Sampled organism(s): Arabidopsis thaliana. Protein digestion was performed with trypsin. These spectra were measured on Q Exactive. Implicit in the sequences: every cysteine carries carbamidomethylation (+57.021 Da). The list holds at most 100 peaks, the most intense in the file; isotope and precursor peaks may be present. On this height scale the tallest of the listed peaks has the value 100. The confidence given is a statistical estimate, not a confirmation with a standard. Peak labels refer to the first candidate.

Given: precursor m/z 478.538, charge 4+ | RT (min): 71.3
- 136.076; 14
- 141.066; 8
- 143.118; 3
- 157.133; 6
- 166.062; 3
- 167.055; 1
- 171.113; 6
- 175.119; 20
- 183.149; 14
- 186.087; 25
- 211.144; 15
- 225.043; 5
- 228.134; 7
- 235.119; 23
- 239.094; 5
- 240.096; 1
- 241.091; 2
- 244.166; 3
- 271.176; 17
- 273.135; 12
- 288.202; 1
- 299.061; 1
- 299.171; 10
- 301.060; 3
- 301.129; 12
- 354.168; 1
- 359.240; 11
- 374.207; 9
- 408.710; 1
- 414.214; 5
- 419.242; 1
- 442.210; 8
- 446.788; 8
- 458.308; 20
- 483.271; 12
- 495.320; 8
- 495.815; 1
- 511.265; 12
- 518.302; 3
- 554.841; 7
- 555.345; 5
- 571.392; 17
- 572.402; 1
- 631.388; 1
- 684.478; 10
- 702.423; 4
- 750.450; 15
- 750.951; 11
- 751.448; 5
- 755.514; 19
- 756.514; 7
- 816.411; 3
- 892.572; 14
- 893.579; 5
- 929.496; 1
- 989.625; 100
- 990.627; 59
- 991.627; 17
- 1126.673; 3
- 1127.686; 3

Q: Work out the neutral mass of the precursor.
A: First m/z − 1.00728, then × 4: 1910.123 Da.

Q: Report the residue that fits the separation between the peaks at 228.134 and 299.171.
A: The gap amounts to 71.037; the matching residue is alanine (A) at residue mass 71.037.

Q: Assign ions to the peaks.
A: 136.076 [immonium Y] | 143.118 [a2] | 171.113 [b2] | 175.119 [y1] | 183.149 [LP-CO internal] | 186.087 [GGA internal] | 211.144 [LP internal] | 228.134 [b3] | 235.119 [HP internal] | 271.176 [y2-NH3] | 273.135 [YH-CO internal] | 288.202 [y2] | 299.171 [b4] | 301.129 [YH internal] | 359.240 [y3] | 374.207 [PLY internal] | 414.214 [LYH internal] | 419.242 [PHAL internal] | 446.788 [y8++] | 458.308 [y4] | 495.320 [y9++] | 511.265 [PLYH internal] | 518.302 [b15+++] | 571.392 [y5] | 631.388 [PHALLV internal] | 684.478 [y6] | 750.450 [y13++] | 750.951 [y13++ iso1] | 751.448 [y13++ iso2] | 755.514 [y7] | 756.514 [y7 iso1] | 892.572 [y8] | 893.579 [y8 iso1] | 989.625 [y9] | 990.627 [y9 iso1] | 991.627 [y9 iso2]

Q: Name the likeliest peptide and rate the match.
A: LGGALPLYHPHALLVAIR (confidence 99%)